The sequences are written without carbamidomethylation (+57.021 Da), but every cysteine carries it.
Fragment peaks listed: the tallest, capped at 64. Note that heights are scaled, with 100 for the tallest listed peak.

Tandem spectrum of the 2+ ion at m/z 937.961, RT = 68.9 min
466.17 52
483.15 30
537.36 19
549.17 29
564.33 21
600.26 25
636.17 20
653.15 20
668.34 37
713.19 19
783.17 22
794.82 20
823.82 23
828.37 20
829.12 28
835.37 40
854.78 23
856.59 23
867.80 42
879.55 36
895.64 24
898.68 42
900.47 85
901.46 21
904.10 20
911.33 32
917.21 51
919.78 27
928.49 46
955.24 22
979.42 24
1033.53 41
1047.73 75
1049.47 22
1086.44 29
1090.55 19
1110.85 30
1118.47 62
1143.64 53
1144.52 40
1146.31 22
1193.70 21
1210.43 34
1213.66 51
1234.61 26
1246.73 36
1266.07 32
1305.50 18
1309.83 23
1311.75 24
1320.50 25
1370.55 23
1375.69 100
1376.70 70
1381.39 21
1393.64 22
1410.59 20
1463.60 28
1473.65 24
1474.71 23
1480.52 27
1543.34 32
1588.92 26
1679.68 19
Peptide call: NATNVEQAFMTMAAEIK(+6) [very high]
PTMs: a heavy SILAC label on K17
Cleavages seen: 10 of 16
Protein: Ras-related protein Rab-1B (Rab1b, Q9D1G1)
Protein positions: 154-170
Protein's organism: Mus musculus
Observed mass: 1873.907 Da
Matched peaks: 466.17 is y4 | 537.36 is y5 | 668.34 is y6 | 900.47 is y8 | 1047.73 is y9 | 1118.47 is y10 | 1246.73 is y11 | 1375.69 is y12 | 1588.92 is y14 | 794.82 is y14 2+ | 828.37 is b8 | 1480.52 is b14 | 483.15 is b5-NH3 | 1320.50 is b12-H2O | 1463.60 is b14-NH3 | 928.49 is precursor-H2O 2+ | 901.46 is y8 13C | 1376.70 is y12 13C

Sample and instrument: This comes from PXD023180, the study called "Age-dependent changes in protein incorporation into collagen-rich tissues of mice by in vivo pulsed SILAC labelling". The sample derives from Mus musculus. Conditions of this sample: treatment: pulsed SILAC heavy lysine diet. Enzyme: trypsin. The fragmentation method was CID. Fragment m/z values are accurate only to about 0.5.